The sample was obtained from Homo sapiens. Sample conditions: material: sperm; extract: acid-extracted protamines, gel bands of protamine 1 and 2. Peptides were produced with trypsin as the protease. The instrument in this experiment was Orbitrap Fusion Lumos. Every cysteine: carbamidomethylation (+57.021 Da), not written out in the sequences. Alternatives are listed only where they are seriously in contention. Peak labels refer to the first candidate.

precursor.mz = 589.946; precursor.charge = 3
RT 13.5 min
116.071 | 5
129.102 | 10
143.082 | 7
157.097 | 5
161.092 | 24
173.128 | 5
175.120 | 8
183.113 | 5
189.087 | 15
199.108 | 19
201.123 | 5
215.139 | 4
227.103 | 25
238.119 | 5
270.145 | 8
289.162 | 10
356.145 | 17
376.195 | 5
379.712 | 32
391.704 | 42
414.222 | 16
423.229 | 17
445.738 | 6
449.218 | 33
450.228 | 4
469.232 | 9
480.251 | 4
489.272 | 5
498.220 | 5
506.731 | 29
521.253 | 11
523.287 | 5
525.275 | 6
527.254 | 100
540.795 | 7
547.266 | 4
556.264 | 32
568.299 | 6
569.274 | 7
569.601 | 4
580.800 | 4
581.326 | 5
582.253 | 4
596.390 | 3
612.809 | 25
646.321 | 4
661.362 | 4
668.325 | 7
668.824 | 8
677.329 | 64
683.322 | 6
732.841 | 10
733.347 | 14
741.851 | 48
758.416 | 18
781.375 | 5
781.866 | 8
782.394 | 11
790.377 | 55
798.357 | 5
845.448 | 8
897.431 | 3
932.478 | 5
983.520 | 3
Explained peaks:
175.120	y1 +R
289.162	y2 +N
782.394	y6
391.704	y6^2+
897.431	y7 +D
449.218	y7^2+
506.731	y8^2+ +N[Deamidated]
556.264	y9^2+ +V
612.809	y10^2+ +L
677.329	y11^2+ +E
741.851	y12^2+ +E
790.377	y13^2+ +P
527.254	y13^3+
189.087	b2 +TS
498.220	y8-NH3^2+
547.266	y9-H2O^2+
668.325	y11-H2O^2+
732.841	y12-H2O^2+
781.375	y13-H2O^2+
781.866	y13-NH3^2+
161.092	a2
199.108	int PE-CO
227.103	int PE
356.145	int PEE
469.232	int PEEL
568.299	int PEELV
683.322	int PEELVN[Deamidated]
668.824	y11-H2O^2+ M+1
733.347	y12-H2O^2+ M+1
Peptide call: TSPEELVN[Deamidated]DHARENR
ID confidence: 0.99
Theoretical neutral mass: 1766.8184 Da | Matched intensity: 72% | Bond coverage: 10 of 14 | Protein: Sperm protein associated with the nucleus on the X chromosome C (SPANXC, Q9NY87) | Residues: 62-76 | Organism: Homo sapiens | Measured neutral mass: 1766.816 Da